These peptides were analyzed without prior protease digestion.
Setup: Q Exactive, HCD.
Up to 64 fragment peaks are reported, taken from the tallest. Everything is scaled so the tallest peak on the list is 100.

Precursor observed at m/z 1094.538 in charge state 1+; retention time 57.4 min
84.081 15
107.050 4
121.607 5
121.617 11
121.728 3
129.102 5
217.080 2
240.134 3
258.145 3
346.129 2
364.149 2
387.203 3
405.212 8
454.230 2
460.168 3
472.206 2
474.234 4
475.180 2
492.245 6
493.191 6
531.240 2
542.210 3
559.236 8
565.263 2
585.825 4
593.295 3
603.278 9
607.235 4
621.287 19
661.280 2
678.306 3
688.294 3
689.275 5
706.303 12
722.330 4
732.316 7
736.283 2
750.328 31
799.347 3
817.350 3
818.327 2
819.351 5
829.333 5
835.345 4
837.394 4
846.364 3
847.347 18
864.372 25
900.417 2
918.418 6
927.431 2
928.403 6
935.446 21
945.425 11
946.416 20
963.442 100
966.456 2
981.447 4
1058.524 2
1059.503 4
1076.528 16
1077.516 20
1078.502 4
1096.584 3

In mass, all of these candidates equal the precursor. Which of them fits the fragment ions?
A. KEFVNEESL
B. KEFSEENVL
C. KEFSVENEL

B.

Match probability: 0.99
Peak labels: immonium K-NH3 = 84.081, int SE = 217.080, b2 = 258.145, int EFS = 364.149, b3 = 405.212, int SEEN = 460.168, int EENV = 472.206, b4-H2O = 474.234, b4 = 492.245, int EFSE = 493.191, a5 = 593.295, b5-H2O = 603.278, b5 = 621.287, a6 = 722.330, b6-H2O = 732.316, b6 = 750.328, y7 = 837.394, b7-H2O = 846.364, b7-NH3 = 847.347, b7 = 864.372, a8 = 935.446, b8-H2O = 945.425, b8-NH3 = 946.416, b8 = 963.442, precursor-H2O = 1076.528, precursor-NH3 = 1077.516